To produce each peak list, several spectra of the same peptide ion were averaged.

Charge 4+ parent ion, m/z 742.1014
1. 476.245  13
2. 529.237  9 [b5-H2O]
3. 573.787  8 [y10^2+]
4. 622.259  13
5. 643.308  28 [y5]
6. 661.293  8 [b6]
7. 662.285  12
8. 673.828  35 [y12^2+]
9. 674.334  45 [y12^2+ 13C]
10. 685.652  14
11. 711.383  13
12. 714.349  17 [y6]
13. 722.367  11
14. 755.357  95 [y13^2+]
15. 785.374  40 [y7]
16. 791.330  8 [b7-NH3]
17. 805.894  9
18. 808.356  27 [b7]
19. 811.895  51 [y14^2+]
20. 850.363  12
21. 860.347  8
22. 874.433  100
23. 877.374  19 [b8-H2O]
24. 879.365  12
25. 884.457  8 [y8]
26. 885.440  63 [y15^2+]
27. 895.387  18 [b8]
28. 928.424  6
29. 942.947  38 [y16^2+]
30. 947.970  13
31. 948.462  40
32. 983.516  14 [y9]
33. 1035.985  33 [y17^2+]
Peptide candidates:
- SVC[+57.0215]VTNFSWDFIYAEYVVAAGHHHR [99%]
Formula: C136H189N37O37S
Bond coverage: 14 of 24
Stretches of unproven order: S1-N6, A14-E15, G21-R25

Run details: Source species: Zea mays. Fragmentation = CID.